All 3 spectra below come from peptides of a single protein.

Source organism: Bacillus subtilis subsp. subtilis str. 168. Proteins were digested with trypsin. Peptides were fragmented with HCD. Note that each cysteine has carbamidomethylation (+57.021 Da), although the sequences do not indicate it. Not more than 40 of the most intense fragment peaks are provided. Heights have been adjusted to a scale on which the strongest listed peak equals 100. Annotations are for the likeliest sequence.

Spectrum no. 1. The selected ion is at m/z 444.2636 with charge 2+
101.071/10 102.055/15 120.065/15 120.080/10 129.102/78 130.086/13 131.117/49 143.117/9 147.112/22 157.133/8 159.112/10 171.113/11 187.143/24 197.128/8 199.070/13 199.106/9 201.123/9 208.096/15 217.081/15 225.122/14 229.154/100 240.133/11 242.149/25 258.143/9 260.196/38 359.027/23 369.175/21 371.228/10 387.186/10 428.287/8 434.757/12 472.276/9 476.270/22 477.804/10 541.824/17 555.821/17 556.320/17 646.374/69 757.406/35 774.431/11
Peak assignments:
147.11  y1
260.20  y2
476.27  y4
646.37  y6
774.43  y7
242.15  b2
129.10  y1-H2O
130.09  y1-NH3
371.23  y3-H2O
757.41  y7-NH3
225.12  b2-NH3
240.13  int. GLS-H2O
258.14  int. GLS
387.19  int. GLSE
101.07  Q immonium
102.06  E immonium
Proposed sequence: LQGLSELK
ID confidence: very high

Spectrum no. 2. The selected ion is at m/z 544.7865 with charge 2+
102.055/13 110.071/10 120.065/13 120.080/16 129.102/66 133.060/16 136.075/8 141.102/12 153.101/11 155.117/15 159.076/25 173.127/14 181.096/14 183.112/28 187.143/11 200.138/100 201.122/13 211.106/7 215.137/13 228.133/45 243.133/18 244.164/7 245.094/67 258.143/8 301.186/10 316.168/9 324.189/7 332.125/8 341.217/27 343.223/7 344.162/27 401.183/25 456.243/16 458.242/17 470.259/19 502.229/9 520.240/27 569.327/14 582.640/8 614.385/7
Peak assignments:
120.07  y1
520.24  y5
228.13  b2
341.22  b3
470.26  b4
569.33  b5
102.06  y1-H2O
159.08  y2-H2O
258.14  y3-H2O
456.24  y5-CH4SO
502.23  y5-H2O
211.11  b2-NH3
324.19  b3-NH3
200.14  a2
215.14  int. IE-CO
243.13  int. IE
245.09  int. PM[+15.9949]
344.16  int. VPM[+15.9949]
401.18  int. PM[+15.9949]VG
Proposed sequence: NLIEVPM[+15.9949]VGT
ID confidence: very high

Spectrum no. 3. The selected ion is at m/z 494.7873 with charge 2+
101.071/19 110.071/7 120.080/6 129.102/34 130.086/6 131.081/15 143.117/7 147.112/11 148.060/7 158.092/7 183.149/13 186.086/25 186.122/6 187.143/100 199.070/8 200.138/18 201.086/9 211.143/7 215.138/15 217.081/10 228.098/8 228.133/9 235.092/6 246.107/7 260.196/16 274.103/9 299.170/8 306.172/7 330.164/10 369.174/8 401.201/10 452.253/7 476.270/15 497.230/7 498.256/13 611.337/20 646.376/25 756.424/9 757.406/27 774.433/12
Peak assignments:
147.11  y1
260.20  y2
476.27  y4
646.38  y6
774.43  y7
215.14  b2
129.10  y1-H2O
130.09  y1-NH3
756.42  y7-H2O
757.41  y7-NH3
187.14  a2
158.09  int. QG-CO
186.09  int. QG
199.07  int. SE-H2O
217.08  int. SE
299.17  int. LQG
330.16  int. LSE
101.07  Q immonium
Proposed sequence: TLQGLSELK
ID confidence: very high

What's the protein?
Small ribosomal subunit protein uS5 (rpsE, P21467).

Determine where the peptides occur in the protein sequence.
NLIEVPMVGT (70-79), TLQGLSELK (140-148), LQGLSELK (141-148).

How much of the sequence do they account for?
Coverage 11% (19/166 residues).